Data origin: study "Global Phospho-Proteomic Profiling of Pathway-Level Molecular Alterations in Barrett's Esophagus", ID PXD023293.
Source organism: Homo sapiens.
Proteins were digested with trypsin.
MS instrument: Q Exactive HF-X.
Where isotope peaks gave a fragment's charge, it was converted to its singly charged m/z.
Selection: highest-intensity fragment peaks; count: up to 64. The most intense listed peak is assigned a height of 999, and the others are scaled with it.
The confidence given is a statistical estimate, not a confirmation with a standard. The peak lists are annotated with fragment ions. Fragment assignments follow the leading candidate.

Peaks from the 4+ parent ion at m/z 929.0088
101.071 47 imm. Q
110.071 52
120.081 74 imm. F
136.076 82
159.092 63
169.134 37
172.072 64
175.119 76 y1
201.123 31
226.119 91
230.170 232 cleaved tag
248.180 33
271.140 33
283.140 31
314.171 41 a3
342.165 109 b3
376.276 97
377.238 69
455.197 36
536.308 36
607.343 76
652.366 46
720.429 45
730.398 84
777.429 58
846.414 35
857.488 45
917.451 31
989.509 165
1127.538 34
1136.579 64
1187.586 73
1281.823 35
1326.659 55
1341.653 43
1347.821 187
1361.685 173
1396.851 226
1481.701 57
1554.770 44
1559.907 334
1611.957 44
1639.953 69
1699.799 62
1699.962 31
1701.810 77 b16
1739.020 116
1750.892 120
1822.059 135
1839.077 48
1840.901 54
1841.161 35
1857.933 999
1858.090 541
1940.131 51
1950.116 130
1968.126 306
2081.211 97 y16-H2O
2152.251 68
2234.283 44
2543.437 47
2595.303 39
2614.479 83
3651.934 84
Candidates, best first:
1. (+42.01)-ADILSQSETLASQDLSGDFK(+229.16)K(+229.16)PALPVSPAAR (confidence 60%)
Neutral mass: 3712.006 Da